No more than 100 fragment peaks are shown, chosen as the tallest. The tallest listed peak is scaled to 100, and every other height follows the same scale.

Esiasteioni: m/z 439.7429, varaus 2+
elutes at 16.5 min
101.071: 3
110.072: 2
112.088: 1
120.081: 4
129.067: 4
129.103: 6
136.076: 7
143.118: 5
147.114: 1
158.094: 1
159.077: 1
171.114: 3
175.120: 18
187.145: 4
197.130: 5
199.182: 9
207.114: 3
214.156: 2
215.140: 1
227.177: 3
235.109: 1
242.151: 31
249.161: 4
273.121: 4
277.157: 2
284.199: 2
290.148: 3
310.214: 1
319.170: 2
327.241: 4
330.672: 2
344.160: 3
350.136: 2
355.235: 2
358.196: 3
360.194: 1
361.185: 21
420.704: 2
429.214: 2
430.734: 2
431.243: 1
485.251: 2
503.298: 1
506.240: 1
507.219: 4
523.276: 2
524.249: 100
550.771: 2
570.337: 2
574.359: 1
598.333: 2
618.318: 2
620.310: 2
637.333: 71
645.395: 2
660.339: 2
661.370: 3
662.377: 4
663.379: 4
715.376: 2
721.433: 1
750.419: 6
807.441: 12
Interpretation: AGLLYADR
Confidence in the match: high
Precursor mass error: +6.2 ppm
Share of listed intensity explained: 83%
Bond coverage: 7 of 7
Protein's organism: Acididesulfobacillus acetoxydans
Fragment matches:
m/z 101.071: a2
m/z 112.088: imm(R-NH3)
m/z 129.067: b2
m/z 136.076: imm(Y)
m/z 143.118: internal GL-CO
m/z 158.094: y1-NH3
m/z 171.114: internal GL
m/z 175.120: y1
m/z 199.182: internal LL-CO
m/z 207.114: internal YA-CO
m/z 214.156: a3
m/z 227.177: internal LL
m/z 235.109: internal YA
m/z 242.151: b3
m/z 249.161: internal LY-CO
m/z 273.121: y2-NH3
m/z 277.157: internal LY
m/z 284.199: internal GLL
m/z 290.148: y2
m/z 319.170: y5²⁺
m/z 327.241: a4
m/z 344.160: y3-NH3
m/z 350.136: internal YAD
m/z 355.235: b4
m/z 361.185: y3
m/z 430.734: precursor-H2O²⁺
m/z 506.240: y4-H2O
m/z 507.219: y4-NH3
m/z 524.249: y4
m/z 620.310: y5-NH3
m/z 637.333: y5
m/z 750.419: y6
m/z 807.441: y7

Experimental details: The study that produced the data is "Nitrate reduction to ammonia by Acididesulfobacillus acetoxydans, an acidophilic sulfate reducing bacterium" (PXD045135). Source organism: Acididesulfobacillus acetoxydans. Sample details: strain: DSM 29876; material: cells; medium: anoxic basal medium with glycerol and yeast extract; time: mid-exponential phase; treatment: nitrate as electron acceptor (20 mM nitrate). The proteins had been digested by trypsin. The instrument was Orbitrap Exploris 480, and the fragmentation method was HCD.